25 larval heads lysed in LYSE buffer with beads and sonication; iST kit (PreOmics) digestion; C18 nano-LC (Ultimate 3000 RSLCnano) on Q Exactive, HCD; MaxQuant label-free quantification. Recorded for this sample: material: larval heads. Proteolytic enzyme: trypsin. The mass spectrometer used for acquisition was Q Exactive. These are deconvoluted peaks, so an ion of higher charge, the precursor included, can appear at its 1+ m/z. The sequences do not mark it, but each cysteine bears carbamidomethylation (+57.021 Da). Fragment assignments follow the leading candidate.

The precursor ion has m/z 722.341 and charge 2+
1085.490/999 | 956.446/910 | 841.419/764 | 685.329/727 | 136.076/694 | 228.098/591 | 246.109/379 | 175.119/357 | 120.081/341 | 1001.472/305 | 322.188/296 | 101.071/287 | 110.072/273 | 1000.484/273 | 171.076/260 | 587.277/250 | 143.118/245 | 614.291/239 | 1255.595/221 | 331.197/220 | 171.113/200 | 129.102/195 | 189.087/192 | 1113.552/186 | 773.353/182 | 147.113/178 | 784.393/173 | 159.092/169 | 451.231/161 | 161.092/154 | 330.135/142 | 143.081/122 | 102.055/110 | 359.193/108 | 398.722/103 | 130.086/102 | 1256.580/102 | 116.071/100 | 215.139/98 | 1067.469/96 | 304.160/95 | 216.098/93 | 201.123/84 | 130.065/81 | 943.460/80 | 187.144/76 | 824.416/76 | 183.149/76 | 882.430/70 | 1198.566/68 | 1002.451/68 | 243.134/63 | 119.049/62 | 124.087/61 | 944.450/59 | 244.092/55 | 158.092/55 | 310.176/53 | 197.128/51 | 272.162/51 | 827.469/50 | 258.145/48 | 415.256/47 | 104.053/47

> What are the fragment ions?
Imm-E (102.055); Imm-F (120.081); Imm-Y (136.076); GL-CO internal (143.118); y1-NH3+ (158.092); a2+ (161.092); b2-H2O+ (171.076); GL internal (171.113); y1+ (175.119); b2+ (189.087); LE-CO internal (215.139); b3-H2O+ (228.098); LE internal (243.134); b3+ (246.109); TGL internal (272.162); y2+ (322.188); a4+ (331.197); b4+ (359.193); y3+ (451.231); y4+ (614.291); y5+ (685.329); y6+ (784.393); y7+ (841.419); y8+ (956.446); y9+ (1085.490); y10+ (1198.566); y11+ (1255.595)

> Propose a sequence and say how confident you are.
STGLEDGVAYEFR
Confidence: 0.99

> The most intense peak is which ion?
At m/z 1085.490 the ion is y9+, which denotes the last 9 residues (EDGVAYEFR), charge 1+.

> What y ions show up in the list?
y1, y2, y3, y4, y5, y6, y7, y8, y9, y10 and y11.